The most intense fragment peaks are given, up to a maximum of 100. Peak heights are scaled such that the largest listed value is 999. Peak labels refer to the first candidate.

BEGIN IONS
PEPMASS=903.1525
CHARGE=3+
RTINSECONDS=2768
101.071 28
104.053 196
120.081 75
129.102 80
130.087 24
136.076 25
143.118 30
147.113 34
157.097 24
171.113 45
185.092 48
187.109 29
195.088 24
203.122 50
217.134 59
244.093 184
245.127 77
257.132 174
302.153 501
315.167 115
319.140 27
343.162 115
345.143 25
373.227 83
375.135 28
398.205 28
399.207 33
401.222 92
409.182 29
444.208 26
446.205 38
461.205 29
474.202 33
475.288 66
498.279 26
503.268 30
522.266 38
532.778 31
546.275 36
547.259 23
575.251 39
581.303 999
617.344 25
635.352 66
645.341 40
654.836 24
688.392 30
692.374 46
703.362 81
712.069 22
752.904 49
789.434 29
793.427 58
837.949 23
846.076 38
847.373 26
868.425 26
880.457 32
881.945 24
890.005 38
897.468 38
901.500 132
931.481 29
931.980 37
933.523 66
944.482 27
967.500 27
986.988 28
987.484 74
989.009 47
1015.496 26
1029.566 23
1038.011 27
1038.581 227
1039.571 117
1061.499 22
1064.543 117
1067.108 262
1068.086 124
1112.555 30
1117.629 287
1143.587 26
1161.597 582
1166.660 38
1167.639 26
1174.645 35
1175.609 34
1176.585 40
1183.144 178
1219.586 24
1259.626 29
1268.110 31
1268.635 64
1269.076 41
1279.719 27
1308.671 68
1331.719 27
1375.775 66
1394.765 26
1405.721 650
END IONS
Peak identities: y1 +K 147.113; y5 475.288; y9 901.500; y11 +KH 1166.660; y17^2+ 890.005; y18^2+ +S 933.523; y20^2+ +PL 1038.581; y21^2+ +G 1067.108; y22^2+ +T 1117.629; y23^2+ +M 1183.144; b3 +GAD 244.093; b4 +V 343.162; b5 +M 474.202; b6 +T 575.251; y1-18 129.102; y1-17 130.087; a2 101.071; a4 315.167; a5 446.205; a6 547.259; precursor-17^3+ 897.468; immonium M 104.053
Peptide candidates:
1. GADVMTGPLSSIEGLLKHPLTDSGLAK | 90%
Modifications: none
Molecular formula: C118H199N31O39S
Monoisotopic mass: 2706.4262 Da
Error: +3.5 ppm
Intensity explained: 27%
Backbone bonds with an ion: 11 of 26
Observed mass: 2706.436 Da

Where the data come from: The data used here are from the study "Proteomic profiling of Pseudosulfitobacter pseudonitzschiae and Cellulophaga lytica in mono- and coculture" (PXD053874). Species in the dataset: Cellulophaga lytica and Pseudosulfitobacter pseudonitzschiae. Proteolysis: trypsin. The measurements used Orbitrap Exploris 480 as the mass spectrometer and HCD for fragmentation.